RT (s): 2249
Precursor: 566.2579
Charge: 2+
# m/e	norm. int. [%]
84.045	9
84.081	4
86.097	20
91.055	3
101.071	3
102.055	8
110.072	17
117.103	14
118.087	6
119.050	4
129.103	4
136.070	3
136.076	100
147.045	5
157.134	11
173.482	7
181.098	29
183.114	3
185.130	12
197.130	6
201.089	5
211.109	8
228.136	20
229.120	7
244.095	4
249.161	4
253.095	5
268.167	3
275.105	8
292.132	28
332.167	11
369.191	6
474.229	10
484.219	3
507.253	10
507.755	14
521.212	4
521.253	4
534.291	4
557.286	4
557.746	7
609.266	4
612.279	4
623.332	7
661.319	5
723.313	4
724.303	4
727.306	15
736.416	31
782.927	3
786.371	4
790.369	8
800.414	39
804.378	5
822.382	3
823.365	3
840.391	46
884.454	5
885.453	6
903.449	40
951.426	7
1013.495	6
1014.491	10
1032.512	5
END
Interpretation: YQLDQDHNV - secure
Calculated mass: 1130.4993 Da
Intensity explained: 41%
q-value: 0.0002
Observed mass: 1130.501 Da
Residues whose order the peaks leave open: Y1-Q2, H7-N8
Fragment assignments: [(136.076, "Y immonium"), (840.391, "y7"), (292.132, "b2"), (86.097, "L/I immonium"), (110.072, "H immonium"), (727.306, "y6"), (84.045, "Q-NH3 immonium"), (275.105, "b2-NH3"), (557.746, "prec-NH3(2+)"), (951.426, "y8-NH3"), (369.191, "y3"), (118.087, "y1"), (612.279, "y5"), (823.365, "y7-NH3"), (484.219, "y4"), (822.382, "y7-H2O"), (101.071, "Q immonium")]
Probably co-isolated: VQLEREEEV [z=2] - b2 228.136, y5 661.319, y6 790.369, b7 884.454, y7 903.449, b8 1013.495

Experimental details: Derived from Homo sapiens. Recorded for this sample: run type: fraction series; strain: SK-N-MC expressing HLA-A*02:01; material: cells; health: Ewing sarcoma; treatment: interferon gamma; dose: 100 IU/mL; time: 24 h; extract: HLA class I peptides (bb7.2 immunoprecipitation); fraction: 2. These peptides were analyzed without prior protease digestion. Instrument and fragmentation method: Orbitrap Fusion, HCD.